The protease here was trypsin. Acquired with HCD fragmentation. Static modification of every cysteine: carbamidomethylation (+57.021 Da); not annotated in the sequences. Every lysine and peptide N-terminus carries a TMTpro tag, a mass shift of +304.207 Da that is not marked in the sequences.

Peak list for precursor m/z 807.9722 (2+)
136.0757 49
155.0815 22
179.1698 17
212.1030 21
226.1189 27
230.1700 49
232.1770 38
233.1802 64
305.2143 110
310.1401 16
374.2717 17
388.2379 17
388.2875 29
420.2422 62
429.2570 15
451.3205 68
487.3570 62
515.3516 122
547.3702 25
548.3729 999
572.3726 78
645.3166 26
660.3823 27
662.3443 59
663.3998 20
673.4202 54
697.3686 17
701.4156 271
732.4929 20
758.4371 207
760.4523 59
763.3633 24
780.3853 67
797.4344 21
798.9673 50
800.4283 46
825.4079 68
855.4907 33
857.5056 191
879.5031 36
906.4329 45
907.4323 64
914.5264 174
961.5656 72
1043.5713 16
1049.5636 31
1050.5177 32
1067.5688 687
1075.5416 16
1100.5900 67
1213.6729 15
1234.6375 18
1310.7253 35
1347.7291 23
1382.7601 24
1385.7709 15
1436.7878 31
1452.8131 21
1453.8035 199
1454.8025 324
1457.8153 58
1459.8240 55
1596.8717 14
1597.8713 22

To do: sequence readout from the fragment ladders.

The precursor appears at m/z 807.9722 with charge 2+; its neutral mass is 1613.930 Da.

y series, C-terminal end first, starting from the mass of water plus a proton (19.018):
y1 451.3205: +432.3027 = K(+304.21)
y2 548.3729: +97.0524 = P
y3 663.3998: +115.0269 = D
y4 760.4523: +97.0525 = P
y5 857.5056: +97.0533 = P
y6 914.5264: +57.0208 = G
y7 1043.5713: +129.0449 = E
y8 1100.5900: +57.0187 = G
y9 1213.6729: +113.0829 = L/I
Step from the final y ion to the whole peptide (MH+): 401.26 = P with the terminal +304.21

Series: b; read from: N-terminus; start: a proton (1.007):
b2 515.3516: +514.3443 = possibly L/I + P, after taking off the terminal +304.21
b3 572.3726: +57.0210 = G
b4 701.4156: +129.0430 = E
b5 758.4371: +57.0215 = G
b6 855.4907: +97.0536 = P
b8 1067.5688: +212.0781 = possibly D + P
Subtracting water and the last b ion from MH+: 529.36 = possibly K(+304.21) + P

Result: PLGEGPPDPK, 1613.927 Da (calculated). These steps cannot tell L from I.

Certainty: confident, 99%
Peaks accounted for: {"451.3205": "y1", "548.3729": "y2", "663.3998": "y3", "760.4523": "y4", "857.5056": "y5", "429.2570": "y5++", "914.5264": "y6", "1043.5713": "y7", "1100.5900": "y8", "1213.6729": "y9", "515.3516": "b2", "572.3726": "b3", "701.4156": "b4", "758.4371": "b5", "855.4907": "b6", "1067.5688": "b8", "1049.5636": "b8-H2O", "374.2717": "a1", "487.3570": "a2", "673.4202": "a4", "798.9673": "p-H2O++", "155.0815": "internal GP", "310.1401": "internal PPD", "305.2143": "whole tag"}